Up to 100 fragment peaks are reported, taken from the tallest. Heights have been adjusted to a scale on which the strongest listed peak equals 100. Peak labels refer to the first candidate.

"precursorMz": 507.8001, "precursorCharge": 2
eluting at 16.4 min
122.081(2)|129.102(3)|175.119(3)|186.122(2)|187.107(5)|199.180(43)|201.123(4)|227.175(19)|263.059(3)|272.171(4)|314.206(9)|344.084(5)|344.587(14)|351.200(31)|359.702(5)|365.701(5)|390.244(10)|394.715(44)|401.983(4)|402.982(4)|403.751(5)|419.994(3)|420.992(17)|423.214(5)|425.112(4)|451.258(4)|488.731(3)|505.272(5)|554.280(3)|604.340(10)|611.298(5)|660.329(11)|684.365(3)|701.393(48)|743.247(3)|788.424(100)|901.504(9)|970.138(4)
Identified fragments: y1-H2O at 129.102, a2 at 199.180, internal-IS at 201.123, b2 at 227.175, b3 at 314.206, y6++ at 351.200, y3 at 390.244, y7++ at 394.715, y8++ at 451.258, y4 at 505.272, y5 at 604.340, y6-NH3 at 684.365, y6 at 701.393, y7 at 788.424, y8 at 901.504
Proposed sequence: IISPVDRSK
Match probability: 99%
Modifications: none
Molecular formula: C44H79N13O14
Theoretical neutral mass: 1013.5869 Da
Error: -1.3 ppm
Bonds covered: 6 of 8
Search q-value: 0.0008
Taxon: Spironucleus salmonicida
Order not fixed by the main ion series: R7-K9

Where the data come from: The sample derives from Spironucleus salmonicida. Experimental condition: extract: native anti-HA co-immunoprecipitation eluate. The digest was prepared with trypsin. The spectra were recorded on Orbitrap Fusion Lumos.